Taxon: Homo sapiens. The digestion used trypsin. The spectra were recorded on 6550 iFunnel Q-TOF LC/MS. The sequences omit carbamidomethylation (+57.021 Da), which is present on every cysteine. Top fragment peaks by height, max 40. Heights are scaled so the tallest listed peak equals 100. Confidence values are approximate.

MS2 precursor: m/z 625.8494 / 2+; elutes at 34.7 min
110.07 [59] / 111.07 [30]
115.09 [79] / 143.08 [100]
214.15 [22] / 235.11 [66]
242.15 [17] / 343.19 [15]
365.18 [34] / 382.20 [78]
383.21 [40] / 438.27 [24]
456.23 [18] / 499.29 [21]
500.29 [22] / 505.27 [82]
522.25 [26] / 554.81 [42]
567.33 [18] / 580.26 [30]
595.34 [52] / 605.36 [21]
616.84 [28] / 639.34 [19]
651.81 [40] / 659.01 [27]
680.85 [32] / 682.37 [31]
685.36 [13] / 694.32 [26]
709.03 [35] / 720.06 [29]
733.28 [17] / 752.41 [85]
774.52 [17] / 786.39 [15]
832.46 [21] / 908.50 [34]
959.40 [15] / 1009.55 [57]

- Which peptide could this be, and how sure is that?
  (+43.01)-VVTGVANALAHR
Confidence: 0.90

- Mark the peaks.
  110.07 [immonium H]; 115.09 [a1]; 143.08 [b1]; 214.15 [a2]; 242.15 [b2]; 343.19 [b3]; 382.20 [b4-18]; 383.21 [y3]; 499.29 [b5]; 505.27 [y10^2]; 554.81 [y11^2]; 567.33 [y5]; 616.84 [p-18^2]; 752.41 [y7]; 908.50 [y9]; 1009.55 [y10]

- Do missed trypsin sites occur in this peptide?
  None.

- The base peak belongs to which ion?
  The ion observed at m/z 143.08 is b1. It represents the first residue (V), charge 1+.

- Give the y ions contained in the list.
  y3, y5, y7, y9, y10 and y11.